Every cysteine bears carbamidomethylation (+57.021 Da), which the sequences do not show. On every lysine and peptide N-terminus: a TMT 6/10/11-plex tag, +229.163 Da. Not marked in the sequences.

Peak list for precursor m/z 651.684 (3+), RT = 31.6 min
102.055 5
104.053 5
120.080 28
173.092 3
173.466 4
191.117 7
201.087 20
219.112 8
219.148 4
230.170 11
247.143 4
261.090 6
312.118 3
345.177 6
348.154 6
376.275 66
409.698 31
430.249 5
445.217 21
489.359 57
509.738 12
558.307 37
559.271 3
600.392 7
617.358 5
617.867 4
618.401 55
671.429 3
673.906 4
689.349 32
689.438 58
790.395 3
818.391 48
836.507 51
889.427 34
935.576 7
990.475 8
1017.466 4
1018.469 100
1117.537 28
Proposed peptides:
1. EAQMEAEVFAEIK (confidence 0.99)
Mods: only the fixed ones
Chemical formula: C81[13C]8H143N17[15N]2O27S
Calculated monoisotopic mass: 1952.0331 Da
From protein: Class E vacuolar protein-sorting machinery protein HSE1 (CTHT_0042300, G0SAH4)
Protein positions: 294-306
Species: Chaetomium thermophilum
Matched peaks: Imm-E 102.055 | Imm-M 104.053 | Imm-F 120.080 | int EA-CO 173.092 | int FA-CO 191.117 | int EA 201.087 | int FA 219.112 | int VF-CO 219.148 | tag ion 230.170 | int VF 247.143 | int ME 261.090 | int FAE 348.154 | y1 376.275 | b2 430.249 | y2 489.359 | b3 558.307 | y3-H2O 600.392 | y3 618.401 | y4-H2O 671.429 | b4 689.349 | y4 689.438 | a5 790.395 | b5 818.391 | y5 836.507 | b6 889.427 | y6 935.576 | a7 990.475 | b7 1018.469 | b8 1117.537

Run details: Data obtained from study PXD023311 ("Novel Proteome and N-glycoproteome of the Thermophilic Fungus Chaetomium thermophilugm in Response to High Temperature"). The sample analysed here came from Thermochaetoides thermophila. Conditions of this sample: strain: CGMCC 3.17990; material: mycelium; medium: CCM medium; time: 3 days growth; temperature: 30, 50 and 55 °C mixed in one TMT set; fraction: 6. The digest was prepared with trypsin. The mass spectrometer used was Q Exactive Plus, with HCD as the fragmentation method.